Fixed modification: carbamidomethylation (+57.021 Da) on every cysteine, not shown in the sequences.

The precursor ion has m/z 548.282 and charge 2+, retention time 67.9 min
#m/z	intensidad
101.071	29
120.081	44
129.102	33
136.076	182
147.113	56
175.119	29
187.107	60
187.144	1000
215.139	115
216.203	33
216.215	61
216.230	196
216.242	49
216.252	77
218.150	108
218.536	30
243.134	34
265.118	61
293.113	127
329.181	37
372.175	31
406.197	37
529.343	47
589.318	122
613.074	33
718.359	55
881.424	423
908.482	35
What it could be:
1. TIYELEEAK (99%)
From protein: DNA gyrase subunit A (gyrA, B9L8W8) | Residues: 359-367
Matched peaks:
- 147.11: y1
- 218.15: y2
- 589.32: y5
- 718.36: y6
- 881.42: y7
- 215.14: b2
- 129.10: y1-H2O
- 329.18: y3-H2O
- 187.14: a2
- 243.13: int(EL)
- 265.12: int(YE-CO)
- 293.11: int(YE)
- 372.18: int(ELE)
- 406.20: int(IYE)
- 136.08: immonium Y

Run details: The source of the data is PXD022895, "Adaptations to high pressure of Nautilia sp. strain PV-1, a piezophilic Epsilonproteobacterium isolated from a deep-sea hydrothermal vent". Sample origin: Nautilia sp. PV-1. Experimental condition: strain: PV-1; material: cells; genome: NZ_CP026530. Protease used: trypsin. For these measurements the instrument was Q Exactive HF.